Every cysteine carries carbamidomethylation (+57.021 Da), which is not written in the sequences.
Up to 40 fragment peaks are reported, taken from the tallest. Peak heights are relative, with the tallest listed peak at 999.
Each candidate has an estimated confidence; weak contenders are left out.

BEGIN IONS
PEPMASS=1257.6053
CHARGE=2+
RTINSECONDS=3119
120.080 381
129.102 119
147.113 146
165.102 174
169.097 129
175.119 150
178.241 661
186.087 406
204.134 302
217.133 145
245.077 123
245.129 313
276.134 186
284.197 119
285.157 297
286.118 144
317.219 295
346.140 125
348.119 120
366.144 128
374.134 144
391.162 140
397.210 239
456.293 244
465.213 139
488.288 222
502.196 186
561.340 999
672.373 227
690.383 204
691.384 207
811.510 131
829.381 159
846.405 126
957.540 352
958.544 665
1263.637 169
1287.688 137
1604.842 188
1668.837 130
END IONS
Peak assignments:
147.11 y(1) +K
1668.84 y(15)
245.08 b(2) +ED
846.41 b(7)
129.10 y(1)-H2O
374.13 b(3)-H2O
502.20 b(4)-H2O
829.38 b(7)-NH3
120.08 immonium F
Peptide: EDFQLNVIDILAAN(+0.98)DKDM(+15.99)AAYK
Confidence in the match: 0.40

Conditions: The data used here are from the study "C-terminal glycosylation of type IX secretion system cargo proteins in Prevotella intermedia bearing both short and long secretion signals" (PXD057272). The sample under study is from Prevotella intermedia ATCC 25611 = DSM 20706. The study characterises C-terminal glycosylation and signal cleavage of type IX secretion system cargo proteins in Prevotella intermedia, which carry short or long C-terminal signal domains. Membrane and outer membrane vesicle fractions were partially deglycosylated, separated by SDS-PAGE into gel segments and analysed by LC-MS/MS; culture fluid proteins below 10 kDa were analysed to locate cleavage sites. Recorded for this sample: strain: ATCC 25611; medium: brain-heart infusion and tryptic soy broth with hemin, vitamin K and cysteine; time: 24 h growth. Proteolysis was carried out with trypsin. Mass spectrometer used: Orbitrap Fusion Lumos.